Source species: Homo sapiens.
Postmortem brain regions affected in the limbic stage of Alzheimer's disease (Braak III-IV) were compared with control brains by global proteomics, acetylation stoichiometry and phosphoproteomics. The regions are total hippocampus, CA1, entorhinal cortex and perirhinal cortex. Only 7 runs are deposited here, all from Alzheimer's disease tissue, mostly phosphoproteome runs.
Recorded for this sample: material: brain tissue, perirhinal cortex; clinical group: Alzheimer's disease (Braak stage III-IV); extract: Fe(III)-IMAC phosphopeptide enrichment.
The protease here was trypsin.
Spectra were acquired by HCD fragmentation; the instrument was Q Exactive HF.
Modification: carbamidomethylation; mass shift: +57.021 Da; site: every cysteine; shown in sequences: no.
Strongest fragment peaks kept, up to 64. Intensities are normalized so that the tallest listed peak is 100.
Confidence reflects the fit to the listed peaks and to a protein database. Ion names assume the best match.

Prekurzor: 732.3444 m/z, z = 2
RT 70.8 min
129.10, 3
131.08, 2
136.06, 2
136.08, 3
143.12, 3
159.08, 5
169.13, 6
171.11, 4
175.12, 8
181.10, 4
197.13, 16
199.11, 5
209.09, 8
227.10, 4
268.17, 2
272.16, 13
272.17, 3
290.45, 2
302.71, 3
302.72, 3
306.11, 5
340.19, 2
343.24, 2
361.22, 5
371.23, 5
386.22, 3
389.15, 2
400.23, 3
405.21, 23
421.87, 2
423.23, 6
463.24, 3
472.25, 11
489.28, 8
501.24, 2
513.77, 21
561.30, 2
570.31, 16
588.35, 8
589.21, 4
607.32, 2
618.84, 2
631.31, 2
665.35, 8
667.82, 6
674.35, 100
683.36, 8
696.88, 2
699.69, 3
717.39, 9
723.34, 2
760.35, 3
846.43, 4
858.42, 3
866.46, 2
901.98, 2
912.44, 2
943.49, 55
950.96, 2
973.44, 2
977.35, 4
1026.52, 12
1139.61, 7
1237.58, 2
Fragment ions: 175.12 y1+; 199.11 a2+; 209.09 b2-H2O+; 227.10 b2+; 340.19 b3+; 361.22 y3+; 423.23 b4-H3PO4+; 463.24 y8-H2O++; 472.25 y8++; 489.28 y4+; 513.77 y9-H3PO4++; 570.31 y10-H3PO4++; 588.35 y5+; 618.84 y11-H3PO4++; 667.82 y11++; 683.36 precursor-H3PO4++; 717.39 y6+; 723.34 precursor-H2O++; 846.43 y7+; 943.49 y8+; 1026.52 y9-H3PO4+; 1139.61 y10-H3PO4+; 1237.58 y10+
Likeliest peptide: EPLT[Phospho]PEEVQSVR [99%]
Modified residues: phosphorylation on T4 | Chemical formula: C59H99N16O25P | Calculated monoisotopic mass: 1462.6705 Da | Precursor error: +2.6 ppm | From protein: Anamorsin (CIAPIN1, Q6FI81) | Position in protein: 133-144